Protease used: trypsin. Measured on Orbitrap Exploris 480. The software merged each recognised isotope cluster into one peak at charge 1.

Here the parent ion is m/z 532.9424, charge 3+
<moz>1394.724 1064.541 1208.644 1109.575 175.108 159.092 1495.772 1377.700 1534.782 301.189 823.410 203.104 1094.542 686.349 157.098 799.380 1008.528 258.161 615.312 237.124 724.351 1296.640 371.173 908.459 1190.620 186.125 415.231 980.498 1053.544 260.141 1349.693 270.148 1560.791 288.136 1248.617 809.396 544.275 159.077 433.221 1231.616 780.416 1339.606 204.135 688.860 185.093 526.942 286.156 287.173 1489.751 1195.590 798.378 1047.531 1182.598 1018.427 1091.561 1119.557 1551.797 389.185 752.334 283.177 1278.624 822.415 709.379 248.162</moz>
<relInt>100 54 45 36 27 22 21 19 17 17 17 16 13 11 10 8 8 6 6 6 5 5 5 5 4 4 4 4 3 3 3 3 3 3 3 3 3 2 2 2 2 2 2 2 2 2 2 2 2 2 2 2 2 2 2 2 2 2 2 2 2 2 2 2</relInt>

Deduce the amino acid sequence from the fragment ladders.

Precursor m/z 532.9424 at 3+ works out to 1595.805 Da neutral mass.

For the y series, read from the C-terminus and start from water plus a proton (19.018):
y2 204.135: +185.117 = perhaps G + K (order unknown)
y3 301.189: +97.054 = P
y4 415.231: +114.042 = N
y5 544.275: +129.044 = E
y6 615.312: +71.037 = A
y7 686.349: +71.037 = A
y8 823.410: +137.061 = H
y9 1008.528: +185.118 = K(+57.02)
y10 1109.575: +101.047 = T
y11 1208.644: +99.069 = V
y12 1394.724: +186.080 = W
y13 1495.772: +101.048 = T
From the last y ion up to MH+: 101.04 = T

b ladder (N-terminus first), start = proton (1.007):
b2 203.104: +202.097 = perhaps A + M, or T + T (order unknown)
b3 389.185: +186.081 = W
b 1053.544: +664.359 = an open gap
b 1182.598: +129.054 = E
b 1296.640: +114.042 = N
MH+ minus water minus the last b ion: 282.16 = an open gap

Partial sequence: TTWVTK[+57.0215]HAAENP(185.117 Da).

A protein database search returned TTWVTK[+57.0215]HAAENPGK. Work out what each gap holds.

The gap of 185.117 is GK, calculated 185.116.
Calculated mass 1595.806 Da; observed 1595.805 Da.

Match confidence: probable, 90%
Peak assignments: 204.135 y2, 301.189 y3, 415.231 y4, 544.275 y5, 615.312 y6, 686.349 y7, 823.410 y8, 1008.528 y9, 1109.575 y10, 1208.644 y11, 1394.724 y12, 1495.772 y13, 203.104 b2, 389.185 b3, 1053.544 b9, 1182.598 b10, 1296.640 b11, 186.125 y2-18, 283.177 y3-18, 1091.561 y10-18, 1377.700 y12-17, 688.860 y12-18^2, 185.093 b2-18, 371.173 b3-18, 1278.624 b11-18, 175.108 a2, 526.942 parent-18^3, 258.161 int(WV-28), 260.141 int(TW-28), 286.156 int(WV), 287.173 int(TK[+57.0215]), 288.136 int(TW), 159.092 immonium W